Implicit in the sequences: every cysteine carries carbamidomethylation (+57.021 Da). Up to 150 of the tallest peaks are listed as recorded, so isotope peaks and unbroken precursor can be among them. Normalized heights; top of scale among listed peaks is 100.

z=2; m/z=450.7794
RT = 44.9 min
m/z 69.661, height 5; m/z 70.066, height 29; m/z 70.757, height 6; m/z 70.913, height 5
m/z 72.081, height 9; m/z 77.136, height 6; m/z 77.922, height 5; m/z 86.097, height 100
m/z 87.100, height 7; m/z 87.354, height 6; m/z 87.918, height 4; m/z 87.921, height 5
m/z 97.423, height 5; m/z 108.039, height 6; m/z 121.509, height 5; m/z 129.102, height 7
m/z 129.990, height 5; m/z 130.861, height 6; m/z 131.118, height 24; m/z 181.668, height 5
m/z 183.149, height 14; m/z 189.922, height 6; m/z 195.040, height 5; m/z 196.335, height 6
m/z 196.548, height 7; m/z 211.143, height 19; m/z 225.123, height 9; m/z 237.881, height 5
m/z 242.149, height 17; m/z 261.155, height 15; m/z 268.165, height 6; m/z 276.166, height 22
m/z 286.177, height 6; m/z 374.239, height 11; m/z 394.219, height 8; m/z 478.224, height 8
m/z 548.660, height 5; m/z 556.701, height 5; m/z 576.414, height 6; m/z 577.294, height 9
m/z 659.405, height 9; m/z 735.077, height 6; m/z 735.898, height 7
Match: IQVSVLNK
Estimated confidence: good
PTMs: none; Elemental formula: C40H73N11O12; Species: Sparus aurata; Observed mass: 899.544 Da
Fragment assignments:
261.155	y2
374.239	y3
659.405	y6
242.149	b2
129.102	y1-H2O
225.123	b2-NH3
268.165	int(VSV-H2O)
286.177	int(VSV)
72.081	immonium V
86.097	immonium L/I
87.100	immonium L/I+i

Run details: Taxonomy: Sparus aurata. The digest was prepared with trypsin. The instrument used was Q Exactive.